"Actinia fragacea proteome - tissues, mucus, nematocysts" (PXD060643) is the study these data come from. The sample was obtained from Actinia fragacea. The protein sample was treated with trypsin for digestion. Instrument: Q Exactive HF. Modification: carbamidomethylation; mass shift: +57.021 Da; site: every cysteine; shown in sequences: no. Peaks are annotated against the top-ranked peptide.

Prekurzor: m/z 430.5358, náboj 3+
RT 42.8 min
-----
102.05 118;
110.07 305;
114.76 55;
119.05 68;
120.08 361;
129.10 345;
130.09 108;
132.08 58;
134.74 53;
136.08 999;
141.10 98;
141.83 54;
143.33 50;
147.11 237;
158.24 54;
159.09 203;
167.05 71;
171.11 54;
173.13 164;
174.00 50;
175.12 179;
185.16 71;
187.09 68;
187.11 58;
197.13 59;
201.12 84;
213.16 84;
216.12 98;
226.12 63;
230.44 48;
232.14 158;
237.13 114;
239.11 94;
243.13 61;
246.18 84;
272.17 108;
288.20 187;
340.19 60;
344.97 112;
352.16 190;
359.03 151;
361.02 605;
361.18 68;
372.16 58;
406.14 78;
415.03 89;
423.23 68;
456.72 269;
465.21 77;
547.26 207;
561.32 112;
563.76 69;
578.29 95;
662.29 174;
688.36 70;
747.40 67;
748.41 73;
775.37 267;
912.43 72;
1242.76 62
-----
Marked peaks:
- y1, 175.12
- y2, 232.14
- y3, 361.18
- y4, 547.26
- y5, 662.29
- y6, 775.37
- y7, 912.43
- y7^2, 456.72
- y9^2, 563.76
- b7^2, 465.21
- DVH internal, 352.16
- immonium E, 102.05
- immonium H, 110.07
- immonium Y, 136.08
- immonium W, 159.09
Putative IDs:
* YDVHIDWEGR (0.99)
Mods: none
Formula: C58H80N16O18
Theoretical neutral mass: 1288.5836 Da
Matched intensity: 41%
Cleavages seen: 8 of 9
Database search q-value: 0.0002
Protein: Fasciclin-2-like isoform X1 (LOC116302270, A0A6P8ILU3)
Order taken from the database: D2-V3